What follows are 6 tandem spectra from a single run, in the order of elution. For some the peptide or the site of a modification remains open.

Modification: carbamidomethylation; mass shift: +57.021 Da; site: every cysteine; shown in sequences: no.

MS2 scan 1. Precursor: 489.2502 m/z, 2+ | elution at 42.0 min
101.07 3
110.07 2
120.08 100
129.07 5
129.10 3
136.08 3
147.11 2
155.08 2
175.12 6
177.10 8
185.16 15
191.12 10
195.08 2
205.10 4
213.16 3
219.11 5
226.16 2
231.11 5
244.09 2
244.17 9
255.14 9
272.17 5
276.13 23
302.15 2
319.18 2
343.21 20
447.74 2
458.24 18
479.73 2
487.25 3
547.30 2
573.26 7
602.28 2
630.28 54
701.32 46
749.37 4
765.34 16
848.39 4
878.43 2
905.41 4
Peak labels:
* 147.11 = y(1)+
* 244.17 = y(2)+
* 487.25 = y(4)+
* 602.28 = y(5)+
* 765.34 = y(6)+
* 878.43 = y(7)+
* 213.16 = b(2)+
* 129.10 = y(1)-H2O+
* 226.16 = y(2)-H2O+
* 185.16 = a(2)+
* 136.08 = Imm-Y
Candidate: VIYDNEPK
Reliability: 90%
Close rivals: none close
Precursor mass error: -0.7 ppm; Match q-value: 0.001

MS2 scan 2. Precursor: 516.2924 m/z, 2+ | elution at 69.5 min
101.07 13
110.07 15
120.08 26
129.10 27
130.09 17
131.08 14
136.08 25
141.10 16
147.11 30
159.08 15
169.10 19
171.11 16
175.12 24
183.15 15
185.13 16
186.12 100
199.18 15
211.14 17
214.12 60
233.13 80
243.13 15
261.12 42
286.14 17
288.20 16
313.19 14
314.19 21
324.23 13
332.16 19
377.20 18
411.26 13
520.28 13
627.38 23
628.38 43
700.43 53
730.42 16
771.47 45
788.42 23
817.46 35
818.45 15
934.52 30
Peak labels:
* 147.11 = y(1)+
* 377.20 = y(3)+
* 700.43 = y(6)+
* 771.47 = y(7)+
* 934.52 = y(8)+
* 261.12 = b(2)+
* 332.16 = b(3)+
* 129.10 = y(1)-H2O+
* 130.09 = y(1)-NH3+
* 233.13 = a(2)+
* 324.23 = PLL internal
* 136.08 = Imm-Y
Candidate: PYAPLLTEK
Reliability: 99%
Close rivals: none close
Precursor mass error: +0.3 ppm; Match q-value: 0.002

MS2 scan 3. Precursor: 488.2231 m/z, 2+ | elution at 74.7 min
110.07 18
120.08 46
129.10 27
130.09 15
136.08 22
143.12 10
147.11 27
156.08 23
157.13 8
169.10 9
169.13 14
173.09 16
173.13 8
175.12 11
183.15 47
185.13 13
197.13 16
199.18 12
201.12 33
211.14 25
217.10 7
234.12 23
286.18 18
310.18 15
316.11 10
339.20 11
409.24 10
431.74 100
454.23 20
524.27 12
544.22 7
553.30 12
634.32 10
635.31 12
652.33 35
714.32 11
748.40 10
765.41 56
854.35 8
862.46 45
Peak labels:
* 156.08 = y(1)+
* 316.11 = y(2)+
* 544.22 = y(4)+
* 714.32 = y(6)+
* 234.12 = a(2)+
* 110.07 = Imm-H
* 120.08 = Imm-F
Candidate: NFAVDLCH
Reliability: 65%
Close rivals: other (35%)

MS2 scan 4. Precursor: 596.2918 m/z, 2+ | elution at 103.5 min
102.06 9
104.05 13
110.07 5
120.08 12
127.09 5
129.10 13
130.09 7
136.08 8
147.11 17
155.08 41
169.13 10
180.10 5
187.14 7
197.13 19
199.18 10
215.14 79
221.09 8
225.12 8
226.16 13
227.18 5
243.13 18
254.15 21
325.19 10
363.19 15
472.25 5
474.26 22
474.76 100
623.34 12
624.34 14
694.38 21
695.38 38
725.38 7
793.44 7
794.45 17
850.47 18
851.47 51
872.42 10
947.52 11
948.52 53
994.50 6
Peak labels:
* 221.09 = y(2)+
* 725.38 = b(8)+
* 872.42 = b(9)+
* 104.05 = Imm-M
Candidate: LPAASLGDM[Oxidation]VMA
Reliability: 70%
Close rivals: other (30%)

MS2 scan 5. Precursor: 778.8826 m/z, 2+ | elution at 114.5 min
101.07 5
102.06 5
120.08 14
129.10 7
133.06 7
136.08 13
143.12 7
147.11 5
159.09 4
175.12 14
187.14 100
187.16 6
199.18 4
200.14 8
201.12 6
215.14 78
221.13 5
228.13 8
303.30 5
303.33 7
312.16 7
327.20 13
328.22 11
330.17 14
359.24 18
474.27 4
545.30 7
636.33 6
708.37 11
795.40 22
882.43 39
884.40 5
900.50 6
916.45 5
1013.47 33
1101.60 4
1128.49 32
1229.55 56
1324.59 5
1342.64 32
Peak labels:
* 175.12 = y(1)+
* 359.24 = y(3)+
* 474.27 = y(4)+
* 545.30 = y(5)+
* 708.37 = y(6)+
* 795.40 = y(7)+
* 882.43 = y(8)+
* 1013.47 = y(9)+
* 1128.49 = y(10)+
* 1229.55 = y(11)+
* 1342.64 = y(12)+
* 215.14 = b(2)+
* 328.22 = b(3)+
* 187.14 = a(2)+
* 312.16 = LTD-H2O internal
* 330.17 = LTD internal
* 136.08 = Imm-Y
Candidate: TILTDMSSYADALR
Reliability: 99%
Close rivals: none close
Precursor mass error: -2.9 ppm; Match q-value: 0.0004; Source protein: V-type proton ATPase subunit B (VMA2, Q59PT0)

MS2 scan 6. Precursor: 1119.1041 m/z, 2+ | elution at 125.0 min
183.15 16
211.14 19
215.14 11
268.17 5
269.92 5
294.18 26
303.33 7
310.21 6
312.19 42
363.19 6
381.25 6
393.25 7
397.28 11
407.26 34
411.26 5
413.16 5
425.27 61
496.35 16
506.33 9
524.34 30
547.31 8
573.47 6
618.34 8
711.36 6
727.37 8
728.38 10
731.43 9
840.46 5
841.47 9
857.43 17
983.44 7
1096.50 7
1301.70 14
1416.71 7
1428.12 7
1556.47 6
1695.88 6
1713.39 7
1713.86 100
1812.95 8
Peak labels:
* 363.19 = y(3)+
* 547.31 = y(5)+
* 618.34 = y(6)+
* 731.43 = y(7)+
* 1301.70 = y(15)+
* 1713.86 = y(19)+
* 1812.95 = y(20)+
* 211.14 = b(2)+
* 312.19 = b(3)+
* 425.27 = b(4)+
* 524.34 = b(5)+
* 294.18 = b(3)-H2O+
* 407.26 = b(4)-H2O+
* 506.33 = b(5)-H2O+
* 183.15 = a(2)+
* 397.28 = a(4)+
* 496.35 = a(5)+
* 215.14 = IT internal
* 268.17 = VPA internal
* 310.21 = IVP internal
* 381.25 = IVPA internal
* 411.26 = TIVP internal
* 413.16 = PAED internal
Candidate: PITIVPAEDGSGAGAAVIAALSEK
Reliability: 90%
Close rivals: none close
Precursor mass error: -0.6 ppm; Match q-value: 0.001

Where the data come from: Proteins were subjected to digestion with trypsin. MS/MS fragmentation: HCD.